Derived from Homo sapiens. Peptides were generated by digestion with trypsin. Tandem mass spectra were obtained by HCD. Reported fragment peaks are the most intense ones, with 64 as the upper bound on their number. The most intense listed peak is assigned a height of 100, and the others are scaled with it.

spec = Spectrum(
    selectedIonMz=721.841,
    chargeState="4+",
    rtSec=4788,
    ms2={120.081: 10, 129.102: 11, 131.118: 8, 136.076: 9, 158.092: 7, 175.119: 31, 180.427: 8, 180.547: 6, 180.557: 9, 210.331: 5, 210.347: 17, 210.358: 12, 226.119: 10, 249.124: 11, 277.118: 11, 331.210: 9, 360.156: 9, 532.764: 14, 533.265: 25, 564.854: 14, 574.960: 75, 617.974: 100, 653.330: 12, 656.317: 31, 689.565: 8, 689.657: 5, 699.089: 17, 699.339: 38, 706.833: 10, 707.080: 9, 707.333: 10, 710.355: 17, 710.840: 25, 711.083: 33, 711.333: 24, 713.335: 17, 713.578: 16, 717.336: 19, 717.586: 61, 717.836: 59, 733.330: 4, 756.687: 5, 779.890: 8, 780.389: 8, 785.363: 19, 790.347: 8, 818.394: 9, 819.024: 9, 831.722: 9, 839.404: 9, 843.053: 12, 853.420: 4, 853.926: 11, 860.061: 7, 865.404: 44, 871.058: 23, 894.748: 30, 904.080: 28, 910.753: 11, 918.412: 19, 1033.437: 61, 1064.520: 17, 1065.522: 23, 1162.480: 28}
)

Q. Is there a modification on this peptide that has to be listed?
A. The answer is yes: carbamidomethylation on C2 and carbamidomethylation on C18.

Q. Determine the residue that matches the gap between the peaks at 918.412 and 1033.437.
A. The separation is 115.025, consistent with aspartate (D) at residue mass 115.027.

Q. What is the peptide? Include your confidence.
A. LC(+57.02)TRSGNEDEFRNMVTRC(+57.02)NNVGVR
Chance of being right: 0.99

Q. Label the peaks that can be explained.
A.
* 175.119 = y1
* 331.210 = y3
* 818.394 = y7
* 653.330 = y11++
* 710.355 = y12++
* 574.960 = y14+++
* 617.974 = y15+++
* 656.317 = y16+++
* 785.363 = y20+++
* 918.412 = b8
* 1033.437 = b9
* 1162.480 = b10
* 733.330 = b12++
* 790.347 = b13++
* 689.657 = b17+++
* 819.024 = b20+++
* 871.058 = b22+++
* 904.080 = b23+++
* 158.092 = y1-NH3
* 779.890 = y13-NH3++
* 853.420 = y14-NH3++
* 717.336 = parent-H2O++++
* 717.586 = parent-NH3++++
* 249.124 = int(EF-CO)
* 277.118 = int(EF)
* 120.081 = imm. F
* 717.836 = parent-NH3++++ 13C
* 780.389 = y13-NH3++ 13C

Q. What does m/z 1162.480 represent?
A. m/z 1162.480 is identified as b10, representing the first 10 residues (LCTRSGNEDE), charge 1+.

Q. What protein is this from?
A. Pancreatic alpha-amylase (AMY2A, P04746), residues 84 to 107; the same sequence is also encoded elsewhere (other genes: 4).

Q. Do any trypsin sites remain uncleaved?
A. Yes, 3: after R4, R12 and R17.

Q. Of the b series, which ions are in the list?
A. b8, b9, b10, b12, b13, b17, b20, b22 and b23.